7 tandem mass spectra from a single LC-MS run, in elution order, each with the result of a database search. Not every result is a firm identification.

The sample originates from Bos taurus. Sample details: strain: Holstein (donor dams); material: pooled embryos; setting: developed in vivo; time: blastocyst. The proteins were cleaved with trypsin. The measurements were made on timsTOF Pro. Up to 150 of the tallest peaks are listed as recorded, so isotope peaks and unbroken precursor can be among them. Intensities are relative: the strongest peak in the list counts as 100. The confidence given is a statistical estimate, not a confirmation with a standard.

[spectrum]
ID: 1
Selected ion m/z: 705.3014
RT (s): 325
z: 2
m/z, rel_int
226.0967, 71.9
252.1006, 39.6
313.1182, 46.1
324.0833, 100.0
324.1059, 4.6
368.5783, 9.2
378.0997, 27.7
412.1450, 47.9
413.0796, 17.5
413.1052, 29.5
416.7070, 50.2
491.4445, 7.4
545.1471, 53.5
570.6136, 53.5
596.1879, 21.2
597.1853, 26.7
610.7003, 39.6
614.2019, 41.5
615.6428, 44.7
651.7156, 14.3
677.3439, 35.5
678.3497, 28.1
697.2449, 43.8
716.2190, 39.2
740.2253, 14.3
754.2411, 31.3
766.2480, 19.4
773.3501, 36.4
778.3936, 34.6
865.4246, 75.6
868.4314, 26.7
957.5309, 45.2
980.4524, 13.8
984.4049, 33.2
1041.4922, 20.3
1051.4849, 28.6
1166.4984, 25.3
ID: ENDADSTSQVESK - near certain
Modified residues: none
Precursor error: -5.1 ppm
Order not shown by the fragments: E1-N2, S8-K13
Ions assigned: 412.15 b(4)-H2O | 614.20 b(6)-H2O | 677.34 y(6) | 678.35 y(6) M+1 | 778.39 y(7) | 865.42 y(8) | 980.45 y(9) | 1051.48 y(10) | 1166.50 y(11)

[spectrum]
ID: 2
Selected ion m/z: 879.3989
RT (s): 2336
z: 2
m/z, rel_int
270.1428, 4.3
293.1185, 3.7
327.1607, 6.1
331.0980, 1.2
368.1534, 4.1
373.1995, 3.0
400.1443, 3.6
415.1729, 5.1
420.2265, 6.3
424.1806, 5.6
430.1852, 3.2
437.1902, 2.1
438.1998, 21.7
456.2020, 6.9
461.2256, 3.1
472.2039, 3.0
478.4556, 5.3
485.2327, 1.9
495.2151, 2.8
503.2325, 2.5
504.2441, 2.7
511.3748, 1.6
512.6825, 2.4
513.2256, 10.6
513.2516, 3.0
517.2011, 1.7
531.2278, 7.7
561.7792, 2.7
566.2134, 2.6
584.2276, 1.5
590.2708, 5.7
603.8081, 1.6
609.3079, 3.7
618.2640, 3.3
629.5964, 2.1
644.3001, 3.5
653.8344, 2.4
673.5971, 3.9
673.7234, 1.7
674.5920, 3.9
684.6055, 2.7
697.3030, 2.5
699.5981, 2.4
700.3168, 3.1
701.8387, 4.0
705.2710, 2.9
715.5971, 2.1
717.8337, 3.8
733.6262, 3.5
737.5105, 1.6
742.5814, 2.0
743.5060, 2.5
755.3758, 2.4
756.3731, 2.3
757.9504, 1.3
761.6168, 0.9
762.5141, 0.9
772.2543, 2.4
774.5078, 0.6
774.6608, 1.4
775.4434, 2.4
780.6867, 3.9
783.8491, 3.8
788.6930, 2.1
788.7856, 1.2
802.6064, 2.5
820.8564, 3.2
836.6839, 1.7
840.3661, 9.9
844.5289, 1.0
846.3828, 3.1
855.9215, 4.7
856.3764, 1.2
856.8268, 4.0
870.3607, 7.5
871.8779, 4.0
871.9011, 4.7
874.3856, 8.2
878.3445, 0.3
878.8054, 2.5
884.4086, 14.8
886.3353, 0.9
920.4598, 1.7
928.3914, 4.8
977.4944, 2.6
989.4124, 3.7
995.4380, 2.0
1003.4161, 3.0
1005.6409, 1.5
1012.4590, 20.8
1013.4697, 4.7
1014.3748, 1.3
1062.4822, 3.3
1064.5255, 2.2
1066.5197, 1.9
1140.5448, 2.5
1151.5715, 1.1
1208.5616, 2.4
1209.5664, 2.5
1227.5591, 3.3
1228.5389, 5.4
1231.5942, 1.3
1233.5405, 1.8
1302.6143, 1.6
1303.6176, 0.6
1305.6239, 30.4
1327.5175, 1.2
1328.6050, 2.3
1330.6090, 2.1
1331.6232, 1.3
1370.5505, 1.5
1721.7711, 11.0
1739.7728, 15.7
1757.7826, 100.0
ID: VGSDATSQQEFTSC(cam)LK - near certain
Modified residues: carbamidomethylation on C14
Precursor error: -6.0 ppm
Order not shown by the fragments: V1-D4, F11-S13, C14-K16
Ions assigned: 420.23 y(3) | 430.19 b(5) | 513.23 b(6)-H2O | 531.23 b(6) | 590.27 a(7) | 618.26 b(7) | 700.32 y(12)++ | 755.38 y(6) | 756.37 y(6) M+1 | 820.86 y(15)-H2O++ | 846.38 a(9) | 856.38 b(9)-H2O | 874.39 b(9) | 884.41 y(7) | 995.44 y(8)-NH3 | 1003.42 b(10) | 1012.46 y(8) | 1013.47 y(8) M+1 | 1140.54 y(9) | 1209.57 y(10)-H2O | 1227.56 y(10) | 1233.54 b(12)-H2O | 1328.61 y(11) | 1757.78 p

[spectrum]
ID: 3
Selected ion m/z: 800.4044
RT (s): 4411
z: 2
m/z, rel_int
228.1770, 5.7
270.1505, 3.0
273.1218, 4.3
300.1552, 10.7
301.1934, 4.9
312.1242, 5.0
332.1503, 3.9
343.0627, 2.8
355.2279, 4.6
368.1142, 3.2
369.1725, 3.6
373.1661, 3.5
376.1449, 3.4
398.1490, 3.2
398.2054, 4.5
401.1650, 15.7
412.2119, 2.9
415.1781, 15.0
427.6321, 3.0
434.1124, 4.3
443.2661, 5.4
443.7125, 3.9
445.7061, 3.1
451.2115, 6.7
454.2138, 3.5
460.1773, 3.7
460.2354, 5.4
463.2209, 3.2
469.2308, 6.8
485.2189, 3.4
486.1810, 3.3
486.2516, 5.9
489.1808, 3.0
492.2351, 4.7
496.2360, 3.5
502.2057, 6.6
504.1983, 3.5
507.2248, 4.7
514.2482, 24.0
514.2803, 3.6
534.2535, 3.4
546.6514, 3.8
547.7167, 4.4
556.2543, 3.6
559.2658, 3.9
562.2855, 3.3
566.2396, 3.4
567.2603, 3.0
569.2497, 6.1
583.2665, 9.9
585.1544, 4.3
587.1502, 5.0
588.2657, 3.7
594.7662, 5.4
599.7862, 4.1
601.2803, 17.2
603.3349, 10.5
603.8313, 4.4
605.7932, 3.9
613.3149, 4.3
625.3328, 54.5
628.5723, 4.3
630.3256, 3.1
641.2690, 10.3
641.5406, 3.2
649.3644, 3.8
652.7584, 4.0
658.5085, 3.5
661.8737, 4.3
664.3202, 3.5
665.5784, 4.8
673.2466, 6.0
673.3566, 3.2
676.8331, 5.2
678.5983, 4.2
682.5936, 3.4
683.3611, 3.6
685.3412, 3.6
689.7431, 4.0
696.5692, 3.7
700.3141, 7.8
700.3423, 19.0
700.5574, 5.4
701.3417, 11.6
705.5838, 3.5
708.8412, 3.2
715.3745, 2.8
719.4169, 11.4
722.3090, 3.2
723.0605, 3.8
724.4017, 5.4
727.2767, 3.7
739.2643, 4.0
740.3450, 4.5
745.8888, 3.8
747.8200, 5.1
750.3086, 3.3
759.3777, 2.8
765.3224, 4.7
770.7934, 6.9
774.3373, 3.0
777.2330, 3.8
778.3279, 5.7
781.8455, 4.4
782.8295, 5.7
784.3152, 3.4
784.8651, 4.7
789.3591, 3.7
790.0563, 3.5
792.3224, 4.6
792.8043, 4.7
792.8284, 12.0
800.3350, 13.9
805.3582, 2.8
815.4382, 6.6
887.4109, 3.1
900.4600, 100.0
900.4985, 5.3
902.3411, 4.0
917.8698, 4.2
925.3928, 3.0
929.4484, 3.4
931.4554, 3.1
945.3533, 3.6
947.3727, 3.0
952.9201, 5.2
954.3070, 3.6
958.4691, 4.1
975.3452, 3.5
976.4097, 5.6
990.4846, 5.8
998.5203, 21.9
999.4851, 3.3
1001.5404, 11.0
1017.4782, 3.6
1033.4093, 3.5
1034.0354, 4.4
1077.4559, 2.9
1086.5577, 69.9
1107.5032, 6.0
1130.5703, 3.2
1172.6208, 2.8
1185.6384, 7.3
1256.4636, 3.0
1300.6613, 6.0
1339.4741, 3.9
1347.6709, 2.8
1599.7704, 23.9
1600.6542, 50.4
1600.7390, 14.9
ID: GEIDVSVPELEGDLK - very likely
Modified residues: none
Precursor error: -6.1 ppm
Order not shown by the fragments: G1-I3, P8-K15
Ions assigned: 300.16 b(3) | 415.18 b(4) | 486.25 a(5) | 496.24 b(5)-H2O | 514.25 b(5) | 583.27 b(6)-H2O | 601.28 b(6) | 700.34 b(7) | 701.34 b(7) M+1 | 900.46 y(8) | 1086.56 y(10) | 1185.64 y(11) | 1300.66 y(12)

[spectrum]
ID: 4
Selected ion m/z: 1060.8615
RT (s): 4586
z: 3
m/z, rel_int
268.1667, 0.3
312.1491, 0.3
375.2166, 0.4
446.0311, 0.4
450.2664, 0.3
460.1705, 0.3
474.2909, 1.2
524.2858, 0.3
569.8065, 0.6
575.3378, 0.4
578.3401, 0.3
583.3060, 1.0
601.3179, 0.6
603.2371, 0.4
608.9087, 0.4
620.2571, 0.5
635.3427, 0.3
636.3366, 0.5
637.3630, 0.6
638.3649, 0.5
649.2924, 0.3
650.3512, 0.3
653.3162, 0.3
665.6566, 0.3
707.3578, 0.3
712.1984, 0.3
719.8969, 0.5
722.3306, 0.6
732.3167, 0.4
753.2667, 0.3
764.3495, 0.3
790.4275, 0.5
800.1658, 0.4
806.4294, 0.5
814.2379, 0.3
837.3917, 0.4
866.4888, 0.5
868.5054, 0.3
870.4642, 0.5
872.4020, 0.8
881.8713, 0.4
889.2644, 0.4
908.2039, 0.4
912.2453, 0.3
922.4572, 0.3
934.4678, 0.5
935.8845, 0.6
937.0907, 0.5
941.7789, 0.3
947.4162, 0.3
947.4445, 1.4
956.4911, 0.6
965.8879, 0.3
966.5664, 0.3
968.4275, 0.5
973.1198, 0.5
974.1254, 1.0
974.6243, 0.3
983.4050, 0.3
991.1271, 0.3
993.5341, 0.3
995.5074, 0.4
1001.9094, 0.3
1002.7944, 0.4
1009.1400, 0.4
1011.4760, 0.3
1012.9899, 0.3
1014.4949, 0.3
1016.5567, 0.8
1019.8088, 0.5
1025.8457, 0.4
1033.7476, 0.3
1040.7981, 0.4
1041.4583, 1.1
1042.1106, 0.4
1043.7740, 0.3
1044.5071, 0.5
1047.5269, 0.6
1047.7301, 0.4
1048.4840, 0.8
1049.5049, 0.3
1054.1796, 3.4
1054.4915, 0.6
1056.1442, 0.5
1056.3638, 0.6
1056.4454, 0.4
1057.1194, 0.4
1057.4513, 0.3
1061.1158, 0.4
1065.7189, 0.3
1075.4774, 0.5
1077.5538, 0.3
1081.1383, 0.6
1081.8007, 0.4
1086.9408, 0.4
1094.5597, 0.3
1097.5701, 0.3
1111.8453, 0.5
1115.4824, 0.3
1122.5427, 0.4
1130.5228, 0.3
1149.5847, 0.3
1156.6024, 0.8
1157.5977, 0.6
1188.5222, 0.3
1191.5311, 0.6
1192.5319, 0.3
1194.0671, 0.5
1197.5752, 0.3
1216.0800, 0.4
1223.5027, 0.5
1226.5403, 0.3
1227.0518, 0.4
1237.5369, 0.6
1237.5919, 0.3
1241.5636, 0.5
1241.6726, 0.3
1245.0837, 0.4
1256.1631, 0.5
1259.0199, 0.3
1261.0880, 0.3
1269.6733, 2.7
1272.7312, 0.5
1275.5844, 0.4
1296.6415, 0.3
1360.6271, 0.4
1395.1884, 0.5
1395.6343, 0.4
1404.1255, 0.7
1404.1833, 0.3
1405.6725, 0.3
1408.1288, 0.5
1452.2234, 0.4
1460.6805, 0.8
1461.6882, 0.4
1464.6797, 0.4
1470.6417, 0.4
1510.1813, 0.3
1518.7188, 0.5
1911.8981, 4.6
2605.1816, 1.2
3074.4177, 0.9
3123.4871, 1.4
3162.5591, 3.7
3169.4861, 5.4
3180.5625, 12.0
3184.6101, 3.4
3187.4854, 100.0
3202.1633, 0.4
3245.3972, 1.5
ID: VSTHVIENIYLPAAQTM(ox)NSGTFNTTVDIK - toss-up
Ions assigned: 375.22 y(3) | 474.29 y(4) | 524.29 b(5) | 569.81 b(10)-H2O++ | 575.34 y(5) | 635.34 b(11)++ | 637.36 b(6) | 638.36 b(6) M+1 | 722.33 y(13)++ | 764.35 y(14)-NH3++ | 790.43 y(7) | 872.40 y(16)++ | 934.47 b(17)-NH3++ | 947.44 y(18)-H2O++ | 993.53 b(9) | 1012.99 y(19)++ | 1077.55 y(10)-H2O | 1122.54 b(21)++ | 1156.60 b(10) | 1157.60 b(10) M+1 | 1269.67 b(11) | 1296.64 y(12) | 1395.19 b(26)-NH3++ | 1452.22 b(27)-H2O++ | 1911.90 y(18)

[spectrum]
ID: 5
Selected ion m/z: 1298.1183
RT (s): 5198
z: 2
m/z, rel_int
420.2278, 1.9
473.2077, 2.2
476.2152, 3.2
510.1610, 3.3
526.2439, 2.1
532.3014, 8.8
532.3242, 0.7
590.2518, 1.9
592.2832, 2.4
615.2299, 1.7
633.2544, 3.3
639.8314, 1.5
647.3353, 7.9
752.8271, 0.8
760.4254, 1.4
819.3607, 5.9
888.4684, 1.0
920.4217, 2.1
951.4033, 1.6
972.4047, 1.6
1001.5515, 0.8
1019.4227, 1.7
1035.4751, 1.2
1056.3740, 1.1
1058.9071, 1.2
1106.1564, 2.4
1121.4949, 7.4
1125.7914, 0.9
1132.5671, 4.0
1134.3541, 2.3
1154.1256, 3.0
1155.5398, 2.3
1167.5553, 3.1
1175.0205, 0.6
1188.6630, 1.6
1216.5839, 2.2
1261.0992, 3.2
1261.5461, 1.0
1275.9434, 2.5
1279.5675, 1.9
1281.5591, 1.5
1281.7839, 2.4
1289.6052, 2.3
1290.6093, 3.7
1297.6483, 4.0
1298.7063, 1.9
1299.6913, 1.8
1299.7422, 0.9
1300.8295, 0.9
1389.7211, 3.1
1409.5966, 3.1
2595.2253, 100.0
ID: FNAWTAQTNSASEWLQIDLGSQK - very likely
Modified residues: none
Precursor error: -7.0 ppm
Order not shown by the fragments: F1-N2, A3-Q7, N9-S10, A11-S12, E13-W14, L19-K23
Ions assigned: 532.30 y(5) | 647.34 y(6) | 760.43 y(7) | 819.36 b(7) | 888.47 y(8) | 920.42 b(8) | 1001.55 y(9) | 1121.49 b(10) | 1167.56 y(21)++ | 1261.55 b(12)-H2O | 1279.57 b(12) | 1289.61 p-NH3++ | 2595.23 p

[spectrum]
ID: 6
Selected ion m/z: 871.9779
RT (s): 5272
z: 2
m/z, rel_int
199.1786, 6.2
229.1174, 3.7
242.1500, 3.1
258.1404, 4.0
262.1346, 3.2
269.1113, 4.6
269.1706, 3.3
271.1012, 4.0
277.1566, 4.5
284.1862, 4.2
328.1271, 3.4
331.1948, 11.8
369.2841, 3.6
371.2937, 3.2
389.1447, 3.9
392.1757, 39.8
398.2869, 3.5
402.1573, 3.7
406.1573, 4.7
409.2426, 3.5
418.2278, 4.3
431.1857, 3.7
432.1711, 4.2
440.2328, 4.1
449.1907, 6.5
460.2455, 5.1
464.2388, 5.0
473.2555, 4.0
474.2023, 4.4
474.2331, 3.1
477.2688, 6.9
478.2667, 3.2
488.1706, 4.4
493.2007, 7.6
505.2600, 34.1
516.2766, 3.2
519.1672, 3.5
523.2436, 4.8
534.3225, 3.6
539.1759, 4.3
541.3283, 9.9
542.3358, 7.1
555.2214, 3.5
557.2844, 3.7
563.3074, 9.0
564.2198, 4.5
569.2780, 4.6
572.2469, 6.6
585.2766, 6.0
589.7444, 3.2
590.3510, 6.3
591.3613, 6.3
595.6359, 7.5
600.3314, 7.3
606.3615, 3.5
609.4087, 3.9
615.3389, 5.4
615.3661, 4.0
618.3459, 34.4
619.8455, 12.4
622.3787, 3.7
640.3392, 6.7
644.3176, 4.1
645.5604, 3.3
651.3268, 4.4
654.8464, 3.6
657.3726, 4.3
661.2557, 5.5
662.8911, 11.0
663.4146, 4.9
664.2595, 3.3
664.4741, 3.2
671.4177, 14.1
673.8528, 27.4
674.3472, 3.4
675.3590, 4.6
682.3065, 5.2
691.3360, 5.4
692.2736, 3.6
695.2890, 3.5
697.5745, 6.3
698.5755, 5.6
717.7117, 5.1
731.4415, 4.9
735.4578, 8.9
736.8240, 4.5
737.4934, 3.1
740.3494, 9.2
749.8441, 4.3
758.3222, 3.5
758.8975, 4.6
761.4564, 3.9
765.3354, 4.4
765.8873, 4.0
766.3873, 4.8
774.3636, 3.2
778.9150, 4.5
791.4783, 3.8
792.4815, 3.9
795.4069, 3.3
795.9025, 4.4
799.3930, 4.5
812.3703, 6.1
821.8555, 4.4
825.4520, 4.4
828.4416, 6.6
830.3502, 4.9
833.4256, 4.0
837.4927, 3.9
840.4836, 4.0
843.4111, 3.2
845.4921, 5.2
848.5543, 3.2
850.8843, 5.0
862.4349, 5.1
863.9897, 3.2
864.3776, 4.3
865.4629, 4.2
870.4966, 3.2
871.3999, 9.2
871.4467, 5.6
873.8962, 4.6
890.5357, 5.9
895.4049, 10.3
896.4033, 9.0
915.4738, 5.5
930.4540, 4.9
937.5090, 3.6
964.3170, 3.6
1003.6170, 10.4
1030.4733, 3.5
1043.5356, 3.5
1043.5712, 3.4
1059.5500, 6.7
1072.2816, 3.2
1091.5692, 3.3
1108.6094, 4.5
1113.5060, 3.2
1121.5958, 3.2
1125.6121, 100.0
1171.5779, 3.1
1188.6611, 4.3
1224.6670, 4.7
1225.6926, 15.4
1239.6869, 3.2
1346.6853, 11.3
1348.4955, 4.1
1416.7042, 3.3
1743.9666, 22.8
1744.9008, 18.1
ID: DLYLIPLSATDPIPSK - near certain
Modified residues: none
Precursor error: -5.1 ppm
Order not shown by the fragments: D1-L2, P6-L7, A9-D11, P12-I13, P14-K16
Ions assigned: 229.12 b(2) | 331.19 y(3) | 392.18 b(3) | 477.27 a(4) | 505.26 b(4) | 541.33 y(5) | 542.34 y(5) M+1 | 563.31 y(11)++ | 590.35 a(5) | 600.33 b(5)-H2O | 618.35 b(5) | 619.85 y(12)++ | 828.44 y(8) | 915.47 y(9) | 1125.61 y(11)

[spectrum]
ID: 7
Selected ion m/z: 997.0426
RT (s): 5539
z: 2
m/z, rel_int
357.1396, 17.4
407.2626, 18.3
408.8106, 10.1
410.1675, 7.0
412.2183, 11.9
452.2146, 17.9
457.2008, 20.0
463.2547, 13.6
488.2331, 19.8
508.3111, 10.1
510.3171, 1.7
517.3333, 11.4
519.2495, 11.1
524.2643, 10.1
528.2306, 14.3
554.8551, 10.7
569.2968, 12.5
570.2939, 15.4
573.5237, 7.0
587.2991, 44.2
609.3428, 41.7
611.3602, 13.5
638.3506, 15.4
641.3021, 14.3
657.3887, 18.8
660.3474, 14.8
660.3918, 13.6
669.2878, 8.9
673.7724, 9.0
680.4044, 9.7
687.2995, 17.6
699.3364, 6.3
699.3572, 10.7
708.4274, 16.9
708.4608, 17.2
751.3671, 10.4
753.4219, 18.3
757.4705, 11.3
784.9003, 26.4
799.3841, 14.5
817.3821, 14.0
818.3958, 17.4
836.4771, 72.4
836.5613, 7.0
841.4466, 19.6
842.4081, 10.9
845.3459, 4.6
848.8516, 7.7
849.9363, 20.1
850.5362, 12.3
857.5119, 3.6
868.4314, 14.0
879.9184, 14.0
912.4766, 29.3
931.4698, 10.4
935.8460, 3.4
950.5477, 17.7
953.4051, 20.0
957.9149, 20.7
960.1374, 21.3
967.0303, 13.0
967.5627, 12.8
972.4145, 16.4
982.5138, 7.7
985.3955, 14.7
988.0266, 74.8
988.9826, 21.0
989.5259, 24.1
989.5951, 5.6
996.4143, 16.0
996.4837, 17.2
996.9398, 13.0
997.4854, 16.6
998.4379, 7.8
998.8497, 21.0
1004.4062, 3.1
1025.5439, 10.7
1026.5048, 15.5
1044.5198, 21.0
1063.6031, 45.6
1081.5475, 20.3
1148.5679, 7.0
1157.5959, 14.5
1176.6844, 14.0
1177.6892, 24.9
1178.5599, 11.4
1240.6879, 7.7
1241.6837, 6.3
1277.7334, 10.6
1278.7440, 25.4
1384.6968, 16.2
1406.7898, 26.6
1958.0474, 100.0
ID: TIGSEVETLNLQVTTLFK - near certain
Modified residues: none
Precursor error: -3.6 ppm
Order not shown by the fragments: T1-E5, L16-K18
Ions assigned: 407.26 y(3) | 463.25 internal-TTLF | 488.23 b(5) | 508.31 y(4) | 569.30 b(6)-H2O | 587.30 b(6) | 708.43 y(6) | 753.42 y(13)++ | 799.38 b(8)-H2O | 817.38 b(8) | 836.48 y(7) | 912.48 b(9)-H2O | 988.03 p-H2O++ | 1026.50 b(10)-H2O | 1044.52 b(10) | 1063.60 y(9) | 1157.60 b(11) | 1176.68 y(10) | 1277.73 y(11) | 1384.70 b(13) | 1406.79 y(12)